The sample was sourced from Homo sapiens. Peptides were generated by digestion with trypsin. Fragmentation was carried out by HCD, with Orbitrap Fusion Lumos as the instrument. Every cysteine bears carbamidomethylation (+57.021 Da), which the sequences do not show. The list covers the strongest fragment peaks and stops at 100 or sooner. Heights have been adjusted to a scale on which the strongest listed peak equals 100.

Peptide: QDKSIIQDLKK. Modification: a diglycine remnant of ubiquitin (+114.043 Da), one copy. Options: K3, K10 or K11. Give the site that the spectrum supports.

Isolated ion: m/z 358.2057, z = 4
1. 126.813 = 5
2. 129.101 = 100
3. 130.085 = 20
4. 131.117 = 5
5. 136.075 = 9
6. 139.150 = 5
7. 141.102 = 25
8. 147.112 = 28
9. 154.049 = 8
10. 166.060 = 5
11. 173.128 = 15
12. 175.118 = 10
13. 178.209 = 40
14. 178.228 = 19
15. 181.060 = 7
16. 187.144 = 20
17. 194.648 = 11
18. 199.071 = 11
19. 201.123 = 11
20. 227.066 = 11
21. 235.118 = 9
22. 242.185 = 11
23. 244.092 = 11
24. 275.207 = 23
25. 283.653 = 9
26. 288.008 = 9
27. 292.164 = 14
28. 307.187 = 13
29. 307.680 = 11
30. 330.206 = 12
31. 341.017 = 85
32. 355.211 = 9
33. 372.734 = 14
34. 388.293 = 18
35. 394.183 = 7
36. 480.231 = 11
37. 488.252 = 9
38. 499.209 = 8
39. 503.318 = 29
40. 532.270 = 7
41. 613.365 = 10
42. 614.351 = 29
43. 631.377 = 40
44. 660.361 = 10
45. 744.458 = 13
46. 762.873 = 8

When tested against y(2) at 275.207, y(4) at 503.318 and y(5) at 631.377, the placement at K3 holds and the placement at K10 does not. The ions y(1) at 147.112, y(4) at 503.318 and y(5) at 631.377 fit K3 and not K11. K3 bears the modification, and the peptide is QDK[GG]SIIQDLKK.

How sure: 99%
Fragment annotation: 147.112: y(1), 275.207: y(2), 388.293: y(3), 194.648: y(3)(2+), 503.318: y(4), 631.377: y(5), 744.458: y(6), 372.734: y(6)(2+), 244.092: b(2), 129.101: y(1)-H2O, 130.085: y(1)-NH3, 613.365: y(5)-H2O, 614.351: y(5)-NH3, 307.187: y(5)-H2O(2+), 307.680: y(5)-NH3(2+), 227.066: b(2)-NH3